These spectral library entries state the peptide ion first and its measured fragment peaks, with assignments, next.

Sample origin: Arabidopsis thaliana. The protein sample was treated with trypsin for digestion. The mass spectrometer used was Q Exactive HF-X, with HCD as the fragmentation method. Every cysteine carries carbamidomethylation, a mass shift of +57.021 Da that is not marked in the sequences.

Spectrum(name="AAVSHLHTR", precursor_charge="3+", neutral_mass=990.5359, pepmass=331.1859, peaks=[(100.989, 3), (104.053, 3), (109.065, 3), (110.072, 100, "imm(H)"), (111.045, 3), (112.087, 4, "imm(R-NH3)"), (115.087, 14, "a2+"), (120.081, 9), (127.087, 3), (129.102, 14), (130.087, 4), (136.076, 6), (143.081, 5, "b2+"), (143.118, 6), (147.113, 7), (154.086, 4), (156.077, 20), (158.093, 4, "y1-NH3+"), (158.974, 5), (167.093, 7), (171.113, 3), (172.990, 7), (174.992, 13), (175.119, 14, "y1+"), (176.989, 27), (184.990, 3), (188.128, 20), (189.992, 5), (191.000, 4), (197.129, 4), (197.998, 4), (201.993, 3), (203.000, 4), (203.023, 3), (223.064, 3), (224.013, 3), (225.098, 7), (230.181, 8), (233.630, 4), (235.119, 4), (242.023, 4), (247.131, 4), (258.099, 5), (259.062, 5), (271.097, 6), (272.233, 3), (273.199, 14), (275.125, 16), (276.166, 3, "y2+"), (282.156, 3), (286.723, 4), (287.080, 5), (295.728, 77), (299.094, 5), (316.091, 3), (329.193, 8), (366.698, 3, "y6-H2O++"), (375.704, 11, "y6++"), (394.174, 5), (403.328, 13), (413.225, 10, "y3+"), (526.310, 13, "y4+"), (663.362, 3, "y5+"), (750.405, 5, "y6+")])
P(correct): 0.99

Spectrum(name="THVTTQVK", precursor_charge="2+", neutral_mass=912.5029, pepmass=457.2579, peaks=[(101.071, 1, "imm(Q)"), (102.055, 3), (110.071, 100, "imm(H)"), (118.086, 4), (127.087, 2), (129.066, 2), (129.102, 10, "y1-H2O+"), (130.086, 2, "y1-NH3+"), (132.102, 2), (136.075, 2), (147.076, 5), (147.112, 3, "y1+"), (155.093, 2), (156.077, 62), (159.112, 5), (166.060, 2), (167.092, 4), (175.070, 1), (175.118, 3), (187.108, 2), (195.087, 3), (198.123, 6), (199.107, 3), (222.087, 2), (231.125, 1), (239.090, 2), (239.114, 8, "b2+"), (244.166, 1), (246.179, 2, "y2+"), (247.130, 8), (258.098, 5), (269.099, 2), (275.124, 33), (284.130, 3), (293.135, 7), (338.181, 2, "b3+"), (352.658, 3), (384.184, 2), (394.170, 9), (395.166, 3), (406.736, 2, "y7++"), (412.183, 4), (421.187, 2), (430.190, 7), (485.234, 2), (498.226, 2), (508.579, 1), (521.241, 2), (533.744, 2), (549.243, 3), (562.269, 2), (567.254, 5), (575.762, 2), (576.334, 2, "y5+"), (597.788, 2), (606.294, 2), (610.781, 2), (675.400, 3, "y6+"), (686.302, 2), (688.310, 2), (704.310, 4), (705.323, 2), (732.327, 2), (841.358, 2)])
P(correct): 0.95